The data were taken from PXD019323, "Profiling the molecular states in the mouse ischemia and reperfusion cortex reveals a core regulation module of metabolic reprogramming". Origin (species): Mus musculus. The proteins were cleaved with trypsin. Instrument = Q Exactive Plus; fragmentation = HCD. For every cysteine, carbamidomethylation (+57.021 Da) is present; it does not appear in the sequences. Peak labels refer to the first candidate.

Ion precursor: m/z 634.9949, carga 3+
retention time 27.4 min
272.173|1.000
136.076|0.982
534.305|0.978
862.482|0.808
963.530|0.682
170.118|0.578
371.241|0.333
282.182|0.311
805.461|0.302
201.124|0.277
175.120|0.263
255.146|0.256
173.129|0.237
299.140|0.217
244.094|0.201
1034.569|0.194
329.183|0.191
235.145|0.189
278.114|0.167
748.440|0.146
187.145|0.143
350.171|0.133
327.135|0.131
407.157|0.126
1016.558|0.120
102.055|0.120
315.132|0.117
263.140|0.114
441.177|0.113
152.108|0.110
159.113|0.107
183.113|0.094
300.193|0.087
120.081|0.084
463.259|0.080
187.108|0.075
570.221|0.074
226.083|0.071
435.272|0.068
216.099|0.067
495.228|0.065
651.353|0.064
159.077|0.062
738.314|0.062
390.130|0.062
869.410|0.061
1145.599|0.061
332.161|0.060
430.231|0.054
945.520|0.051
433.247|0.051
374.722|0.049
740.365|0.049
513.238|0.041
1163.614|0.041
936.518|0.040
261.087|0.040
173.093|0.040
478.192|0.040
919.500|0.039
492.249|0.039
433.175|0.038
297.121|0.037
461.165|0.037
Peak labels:
* 102.055 = E immonium
* 136.076 = Y immonium
* 159.077 = TG internal
* 159.113 = SV-CO internal
* 173.093 = AT internal
* 173.129 = a2
* 175.120 = y1
* 183.113 = b2-H2O
* 187.108 = SV internal
* 201.124 = b2
* 216.099 = TGG internal
* 226.083 = NE-H2O internal
* 235.145 = VY-CO internal
* 244.094 = NE internal
* 255.146 = y2-NH3
* 263.140 = VY internal
* 272.173 = y2
* 278.114 = YN internal
* 282.182 = b3-H2O
* 297.121 = NEA-H2O internal
* 299.140 = YY-CO internal
* 300.193 = b3
* 315.132 = NEA internal
* 327.135 = YY internal
* 329.183 = GGK(+86.04) internal
* 332.161 = SVY-H2O internal
* 350.171 = SVY internal
* 371.241 = y3
* 374.722 = y5^2
* 407.157 = YNE internal
* 430.231 = TGGK(+86.04) internal
* 441.177 = YYN internal
* 463.259 = b4
* 478.192 = YNEA internal
* 492.249 = GGK(+86.04)Y internal
* 513.238 = SVYY internal
* 534.305 = y4
* 570.221 = YYNE internal
* 740.365 = b6
* 748.440 = y5
* 805.461 = y6
* 862.482 = y7
* 869.410 = b7
* 945.520 = y8-H2O
* 963.530 = y8
* 1016.558 = y9-H2O
* 1034.569 = y9
* 1145.599 = y10-H2O
* 1163.614 = y10
Matches: {"ISVYYNEATGGK(+86.04)YVPR": "very likely"}
Modifications: hydroxyisobutyrylation on K12 | Theoretical neutral mass: 1901.9523 Da | Precursor mass error: +5.5 ppm | Intensity explained: 87% | Cleavages seen: 13 of 15 | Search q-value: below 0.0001 | Protein: Tubulin beta-5 chain (Tubb5, P99024) | Location: 47-62 | Residues whose order the peaks leave open: I1-S2, Y5-N6